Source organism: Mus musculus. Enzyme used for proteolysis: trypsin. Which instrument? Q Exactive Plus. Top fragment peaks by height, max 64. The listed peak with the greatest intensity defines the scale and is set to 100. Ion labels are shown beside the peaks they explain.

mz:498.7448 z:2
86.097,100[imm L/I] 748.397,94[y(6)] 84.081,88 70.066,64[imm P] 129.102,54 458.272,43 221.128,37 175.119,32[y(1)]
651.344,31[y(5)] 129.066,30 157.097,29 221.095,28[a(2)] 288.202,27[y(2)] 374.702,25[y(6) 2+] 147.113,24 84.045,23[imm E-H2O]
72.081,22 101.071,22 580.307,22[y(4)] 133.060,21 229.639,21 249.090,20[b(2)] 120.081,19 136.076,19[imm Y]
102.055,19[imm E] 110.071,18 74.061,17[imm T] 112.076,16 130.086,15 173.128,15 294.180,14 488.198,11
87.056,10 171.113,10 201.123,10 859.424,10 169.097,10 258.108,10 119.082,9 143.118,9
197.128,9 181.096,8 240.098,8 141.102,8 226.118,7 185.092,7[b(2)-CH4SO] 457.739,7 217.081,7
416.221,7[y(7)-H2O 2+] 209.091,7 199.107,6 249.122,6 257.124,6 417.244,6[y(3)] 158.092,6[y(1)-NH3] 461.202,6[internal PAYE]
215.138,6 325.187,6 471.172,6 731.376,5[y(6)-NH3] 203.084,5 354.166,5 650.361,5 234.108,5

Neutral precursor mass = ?
First m/z − 1.00728, then × 2: 995.475 Da.

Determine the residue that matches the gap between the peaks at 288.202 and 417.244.
The interval measures 129.042 and matches glutamate (E), residue mass 129.043.

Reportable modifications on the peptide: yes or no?
Yes, it bears oxidation on M1.

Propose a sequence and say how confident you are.
M[+15.9949]TPAYEIR (confidence 99%)

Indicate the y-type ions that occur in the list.
y1, y2, y3, y4, y5 and y6.